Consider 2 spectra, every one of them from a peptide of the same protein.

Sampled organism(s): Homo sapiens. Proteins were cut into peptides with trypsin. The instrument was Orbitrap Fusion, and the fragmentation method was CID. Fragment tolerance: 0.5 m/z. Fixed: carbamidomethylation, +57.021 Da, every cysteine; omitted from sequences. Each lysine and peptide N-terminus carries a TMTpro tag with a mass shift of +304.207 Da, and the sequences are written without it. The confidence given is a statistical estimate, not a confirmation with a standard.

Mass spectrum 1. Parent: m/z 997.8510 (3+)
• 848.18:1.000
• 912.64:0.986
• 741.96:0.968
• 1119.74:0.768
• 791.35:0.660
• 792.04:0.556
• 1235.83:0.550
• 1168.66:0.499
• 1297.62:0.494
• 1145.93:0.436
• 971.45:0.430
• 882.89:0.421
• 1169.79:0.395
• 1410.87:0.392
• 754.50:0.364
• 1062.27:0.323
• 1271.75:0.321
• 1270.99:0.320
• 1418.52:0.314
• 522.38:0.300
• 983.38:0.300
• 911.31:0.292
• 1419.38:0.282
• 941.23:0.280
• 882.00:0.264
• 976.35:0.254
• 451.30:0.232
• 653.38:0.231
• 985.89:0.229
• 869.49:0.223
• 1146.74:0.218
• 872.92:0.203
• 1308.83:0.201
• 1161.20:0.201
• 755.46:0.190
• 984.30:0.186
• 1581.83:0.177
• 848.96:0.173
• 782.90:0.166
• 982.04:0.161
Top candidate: ERETEELYQVIEGQNDTMAK
Match confidence: 0.99
Alternatives: none
Ion assignments:
b11++: 848.18
b12++: 912.64
b9++: 741.96
b16++: 1119.74
b10++: 791.35
b18++: 1235.83
y8: 1168.66
y9: 1297.62
y8 iso1: 1169.79
y10: 1410.87
y4: 754.50
b15++: 1062.27
y2: 522.38
y6: 983.38
b13++: 941.23
y1: 451.30
y3: 653.38
y5: 869.49
b17-H2O++: 1161.20
y6 iso1: 984.30
b10: 1581.83
b10-NH3++ or b10-H2O++: 782.90

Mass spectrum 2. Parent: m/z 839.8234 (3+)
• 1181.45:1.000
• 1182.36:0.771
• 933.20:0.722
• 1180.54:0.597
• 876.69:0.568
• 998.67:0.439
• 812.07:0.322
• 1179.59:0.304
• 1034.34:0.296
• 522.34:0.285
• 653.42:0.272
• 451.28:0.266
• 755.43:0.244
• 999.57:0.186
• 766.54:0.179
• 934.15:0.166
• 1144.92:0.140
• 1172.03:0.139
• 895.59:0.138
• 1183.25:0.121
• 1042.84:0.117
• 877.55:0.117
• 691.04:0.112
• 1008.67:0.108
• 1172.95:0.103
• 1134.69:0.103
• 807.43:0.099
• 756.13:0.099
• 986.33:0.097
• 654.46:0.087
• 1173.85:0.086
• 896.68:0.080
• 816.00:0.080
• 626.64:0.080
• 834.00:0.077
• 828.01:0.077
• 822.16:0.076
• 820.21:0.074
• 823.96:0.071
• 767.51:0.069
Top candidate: ELSNAKEELELMAK
Match confidence: 0.99
Alternatives: none
Ion assignments:
b11++: 933.20
b10++: 876.69
b12++: 998.67
b9++: 812.07
b13++: 1034.34
y2: 522.34
y3: 653.42
y1: 451.28
b8++: 755.43
y4: 766.54
y5: 895.59
y13++: 1042.84
b7++: 691.04
y6: 1008.67
y12++: 986.33
y3 iso1: 654.46
y5 iso1: 896.68
b6++: 626.64
parent-H2O+++: 834.00
y4 iso1: 767.51

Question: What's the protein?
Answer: Myomegalin (PDE4DIP, Q5VU43).